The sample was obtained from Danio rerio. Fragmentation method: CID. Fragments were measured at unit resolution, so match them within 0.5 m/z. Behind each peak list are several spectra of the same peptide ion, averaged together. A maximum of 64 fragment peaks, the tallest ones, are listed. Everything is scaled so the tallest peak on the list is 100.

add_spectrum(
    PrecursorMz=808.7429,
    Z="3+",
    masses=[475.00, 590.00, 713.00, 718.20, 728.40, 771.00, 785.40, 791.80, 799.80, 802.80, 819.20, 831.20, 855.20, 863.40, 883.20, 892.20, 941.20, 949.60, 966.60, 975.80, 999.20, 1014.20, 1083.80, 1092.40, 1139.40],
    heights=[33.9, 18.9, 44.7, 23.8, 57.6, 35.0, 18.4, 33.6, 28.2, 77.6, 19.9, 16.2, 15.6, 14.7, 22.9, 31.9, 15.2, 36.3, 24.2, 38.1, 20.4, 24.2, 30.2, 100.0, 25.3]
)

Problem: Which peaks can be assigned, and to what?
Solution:
475.00,y4
590.00,y5
713.00,y12 2+
718.20,y6
728.40,y19 3+
802.80,p-H2O 3+
831.20,y7
883.20,y15-NH3 2+ or y15-H2O 2+
892.20,y15 2+
949.60,y16 2+
966.60,b17-H2O 2+ or b17-NH3 2+
975.80,b17 2+
999.20,b9
1014.20,y17 2+
1092.40,y19 2+
1139.40,b20 2+

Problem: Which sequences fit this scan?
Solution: LKGVEDELDKYSESLKDAQEK (99%)

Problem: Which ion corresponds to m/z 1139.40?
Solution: For m/z 1139.40, the assignment is b20 2+: the first 20 residues (LKGVEDELDKYSESLKDAQE), charge 2+.